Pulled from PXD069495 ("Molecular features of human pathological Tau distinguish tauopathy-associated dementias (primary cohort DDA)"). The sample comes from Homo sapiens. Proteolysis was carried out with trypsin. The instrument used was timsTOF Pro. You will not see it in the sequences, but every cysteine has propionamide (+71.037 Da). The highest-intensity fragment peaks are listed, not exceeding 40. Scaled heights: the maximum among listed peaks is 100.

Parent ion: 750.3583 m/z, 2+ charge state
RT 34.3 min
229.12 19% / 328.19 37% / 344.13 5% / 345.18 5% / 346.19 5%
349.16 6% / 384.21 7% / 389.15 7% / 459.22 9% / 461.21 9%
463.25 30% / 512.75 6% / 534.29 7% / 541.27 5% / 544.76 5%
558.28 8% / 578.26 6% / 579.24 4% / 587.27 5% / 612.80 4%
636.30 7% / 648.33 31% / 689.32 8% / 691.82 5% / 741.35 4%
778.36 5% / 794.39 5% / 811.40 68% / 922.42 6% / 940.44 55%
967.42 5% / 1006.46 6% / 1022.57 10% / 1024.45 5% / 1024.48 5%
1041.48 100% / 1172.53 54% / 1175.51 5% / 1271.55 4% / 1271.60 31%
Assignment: VEVMTEYNATQSK
Probability: 99%
PTMs: none
Monoisotopic mass: 1498.6974 Da
Intensity explained: 81%
Backbone bonds with an ion: 8 of 12
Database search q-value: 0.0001
Protein match: Syntaxin-1B (STX1B, P61266)
Residues: 127-139
Species: Homo sapiens
Neutral mass: 1498.702 Da
Residues whose order the peaks leave open: V1-E2, T10-K13
Fragment annotation:
mz,ion
463.25,y4+
534.29,y5+
648.33,y6+
811.40,y7+
940.44,y8+
1041.48,y9+
1172.53,y10+
1271.60,y11+
636.30,y11++
229.12,b2+
328.19,b3+
459.22,b4+
689.32,b6+
345.18,y3-NH3+
922.42,y8-H2O+
1024.45,y9-NH3+
578.26,y10-NH3++
691.82,y12-H2O++
741.35,parent-H2O++
461.21,internal EVMT